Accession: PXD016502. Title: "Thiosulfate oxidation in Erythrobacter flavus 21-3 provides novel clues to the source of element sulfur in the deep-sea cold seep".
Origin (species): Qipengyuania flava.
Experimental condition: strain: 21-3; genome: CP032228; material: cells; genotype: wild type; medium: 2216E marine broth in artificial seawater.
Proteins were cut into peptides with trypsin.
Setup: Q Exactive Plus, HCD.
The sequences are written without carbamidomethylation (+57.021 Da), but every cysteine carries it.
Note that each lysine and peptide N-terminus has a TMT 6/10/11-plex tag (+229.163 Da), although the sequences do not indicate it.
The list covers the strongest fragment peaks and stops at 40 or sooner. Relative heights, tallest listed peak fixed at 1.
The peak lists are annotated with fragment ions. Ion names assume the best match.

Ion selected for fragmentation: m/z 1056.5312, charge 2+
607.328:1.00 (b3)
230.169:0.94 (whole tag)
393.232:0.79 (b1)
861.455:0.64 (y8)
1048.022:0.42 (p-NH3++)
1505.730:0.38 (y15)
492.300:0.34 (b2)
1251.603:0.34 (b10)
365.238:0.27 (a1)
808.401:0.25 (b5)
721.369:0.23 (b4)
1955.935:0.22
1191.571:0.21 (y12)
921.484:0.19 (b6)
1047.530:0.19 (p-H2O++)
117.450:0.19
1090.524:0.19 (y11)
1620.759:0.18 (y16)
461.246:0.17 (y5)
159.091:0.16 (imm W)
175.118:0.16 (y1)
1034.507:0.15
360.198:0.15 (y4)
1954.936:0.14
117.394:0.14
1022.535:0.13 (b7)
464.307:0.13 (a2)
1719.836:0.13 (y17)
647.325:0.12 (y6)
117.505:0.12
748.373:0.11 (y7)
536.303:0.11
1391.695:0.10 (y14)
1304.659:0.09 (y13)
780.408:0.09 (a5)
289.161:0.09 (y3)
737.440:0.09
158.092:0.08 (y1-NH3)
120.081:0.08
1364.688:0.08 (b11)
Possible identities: {"YVDNSLTGGDITWTAGGR": "99%"}
PTMs: only the fixed ones | Chemical formula: C89[13C]4H143N24[15N]O31 | Mass error: -0.4 ppm | From protein: TonB-dependent receptor (D0Y83_06845, A0A5P6NFF2) | Organism: Qipengyuania flava | Neutral mass: 2111.048 Da